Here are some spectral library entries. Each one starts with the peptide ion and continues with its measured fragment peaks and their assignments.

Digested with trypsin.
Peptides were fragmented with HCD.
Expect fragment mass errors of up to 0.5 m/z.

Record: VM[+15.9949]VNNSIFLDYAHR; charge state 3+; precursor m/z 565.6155
peak 135.0 / 6, peak 136.1 / 20 <imm. Y>, peak 144.1 / 10, peak 155.2 / 12,
peak 156.1 / 5, peak 160.0 / 22, peak 161.1 / 10, peak 163.1 / 5,
peak 166.1 / 74, peak 167.1 / 14, peak 173.1 / 18, peak 174.0 / 6,
peak 175.2 / 46 <y1>, peak 176.1 / 14, peak 178.1 / 100, peak 179.0 / 7,
peak 181.1 / 6, peak 183.1 / 9, peak 187.1 / 9, peak 194.1 / 7,
peak 195.2 / 7, peak 199.2 / 7, peak 201.1 / 11, peak 202.1 / 8,
peak 209.1 / 10, peak 210.0 / 46, peak 211.0 / 6, peak 212.0 / 13,
peak 214.1 / 7, peak 217.1 / 6, peak 219.1 / 10, peak 226.1 / 14,
peak 229.1 / 12, peak 230.1 / 9, peak 233.2 / 16, peak 235.2 / 14,
peak 236.1 / 7, peak 244.2 / 8, peak 245.1 / 8, peak 247.1 / 35 <b2>,
peak 248.2 / 7, peak 251.1 / 7, peak 252.2 / 9, peak 254.1 / 7,
peak 260.2 / 12, peak 261.2 / 8, peak 262.0 / 11, peak 276.1 / 14,
peak 277.1 / 8, peak 278.1 / 9, peak 294.1 / 9, peak 295.2 / 11,
peak 298.1 / 14, peak 299.1 / 8, peak 300.2 / 8, peak 312.2 / 15 <y2>,
peak 316.2 / 9, peak 317.2 / 7, peak 322.2 / 11, peak 322.6 / 7,
peak 346.1 / 7, peak 366.3 / 7, peak 375.3 / 8, peak 376.2 / 9,
peak 383.4 / 22 <y3>, peak 384.2 / 6 <y3 M+1>, peak 415.3 / 6, peak 429.2 / 6,
peak 460.3 / 10 <b4>, peak 461.3 / 8, peak 496.3 / 7, peak 504.4 / 6,
peak 510.3 / 8, peak 522.4 / 11, peak 529.3 / 11, peak 532.3 / 6,
peak 546.4 / 58 <y4>, peak 547.3 / 20 <y4 M+1>, peak 548.4 / 6, peak 562.3 / 6,
peak 574.3 / 9 <b5>, peak 597.3 / 8, peak 601.3 / 8, peak 610.3 / 6,
peak 643.4 / 13 <b6-H2O or y5-H2O>, peak 644.3 / 12, peak 645.4 / 6, peak 661.4 / 73 <y5 or b6>,
peak 661.8 / 6, peak 662.4 / 25, peak 663.3 / 6, peak 757.4 / 6,
peak 774.5 / 53 <y6 or b7>, peak 775.5 / 22, peak 904.6 / 9 <y7-NH3 or b8-NH3>, peak 921.6 / 88 <y7 or b8>,
peak 922.6 / 59, peak 923.5 / 15, peak 1034.7 / 15 <y8 or b9>, peak 1035.6 / 6
Chance of being right: 0.99

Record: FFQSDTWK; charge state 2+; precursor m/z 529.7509
peak 103.0 / 4, peak 110.2 / 3, peak 115.1 / 3, peak 116.1 / 2,
peak 119.7 / 2, peak 120.1 / 100, peak 120.5 / 4, peak 121.1 / 10,
peak 123.1 / 2, peak 129.1 / 6 <y1-H2O>, peak 130.1 / 4, peak 131.0 / 1,
peak 133.1 / 2, peak 135.0 / 3, peak 136.1 / 5, peak 143.1 / 1,
peak 144.1 / 2, peak 147.1 / 6 <y1>, peak 151.2 / 2, peak 153.0 / 2,
peak 155.1 / 2, peak 159.1 / 16 <imm. W>, peak 160.1 / 5, peak 165.1 / 4,
peak 171.1 / 2, peak 173.0 / 1, peak 176.0 / 2, peak 178.1 / 11,
peak 179.1 / 2, peak 181.1 / 2, peak 185.2 / 2, peak 187.1 / 3,
peak 189.0 / 1, peak 195.1 / 2, peak 199.2 / 3, peak 201.1 / 1,
peak 202.2 / 1, peak 203.1 / 1, peak 210.0 / 6, peak 211.0 / 2,
peak 212.0 / 1, peak 213.1 / 1, peak 215.1 / 1, peak 216.2 / 2,
peak 253.2 / 1, peak 259.2 / 2, peak 260.1 / 3, peak 261.1 / 1,
peak 262.1 / 1, peak 267.2 / 25 <a2>, peak 268.1 / 5, peak 276.1 / 3,
peak 278.1 / 3, peak 286.1 / 1, peak 288.2 / 3, peak 295.2 / 3 <b2>,
peak 296.1 / 2, peak 298.2 / 2, peak 299.1 / 1, peak 302.1 / 1,
peak 304.2 / 3, peak 305.2 / 1, peak 310.1 / 2, peak 313.1 / 2,
peak 315.4 / 1, peak 316.2 / 1, peak 331.2 / 2, peak 333.2 / 8 <y2>,
peak 334.2 / 2, peak 373.6 / 2, peak 385.1 / 2, peak 387.2 / 1,
peak 397.2 / 2, peak 414.2 / 3, peak 415.2 / 4, peak 432.2 / 3,
peak 434.2 / 6 <y3>, peak 435.3 / 2 <y3 M+1>, peak 444.1 / 1, peak 470.3 / 1,
peak 472.2 / 2, peak 512.2 / 4, peak 549.4 / 4 <y4>, peak 555.5 / 1,
peak 557.2 / 2, peak 573.4 / 1, peak 583.3 / 2, peak 600.4 / 2,
peak 618.3 / 2, peak 619.3 / 1, peak 636.4 / 9 <y5>, peak 637.4 / 3 <y5 M+1>,
peak 729.4 / 1, peak 746.4 / 4 <y6-H2O>, peak 747.5 / 11 <y6-NH3>, peak 748.4 / 4 <y6-NH3 M+1>,
peak 764.5 / 10 <y6>, peak 765.5 / 5 <y6 M+1>, peak 911.6 / 5 <y7>, peak 912.4 / 2
Chance of being right: 0.99